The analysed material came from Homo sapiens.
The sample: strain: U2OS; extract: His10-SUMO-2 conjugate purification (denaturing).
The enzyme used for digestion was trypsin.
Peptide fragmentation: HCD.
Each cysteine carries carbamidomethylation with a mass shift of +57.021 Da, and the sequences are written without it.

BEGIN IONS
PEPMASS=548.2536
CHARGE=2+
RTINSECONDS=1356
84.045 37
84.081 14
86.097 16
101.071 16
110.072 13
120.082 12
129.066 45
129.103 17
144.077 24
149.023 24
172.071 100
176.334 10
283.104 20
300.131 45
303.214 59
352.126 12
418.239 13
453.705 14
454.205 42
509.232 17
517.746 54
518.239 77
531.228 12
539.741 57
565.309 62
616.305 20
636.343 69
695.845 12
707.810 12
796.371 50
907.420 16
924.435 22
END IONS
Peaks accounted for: 172.071 -> b1; 636.343 -> y5; 565.309 -> y4; 303.214 -> y2; 539.741 -> p-NH3++; 796.371 -> y6; 300.131 -> b2; 454.205 -> y7-NH3++; 84.045 -> immonium Q-NH3; 144.077 -> a1; 924.435 -> y7; 283.104 -> b2-NH3; 129.103 -> y1-H2O; 101.071 -> immonium Q; 84.081 -> immonium K-NH3; 418.239 -> y3; 120.082 -> immonium F
Candidates:
  [+43.0058]-QQCAFDRK: 0.99
Calculated monoisotopic mass: 1094.4927 Da; Precursor mass error: -0.1 ppm; Matched intensity: 65%; Precursor neutral mass: 1094.493 Da; Order taken from the database: R7-K8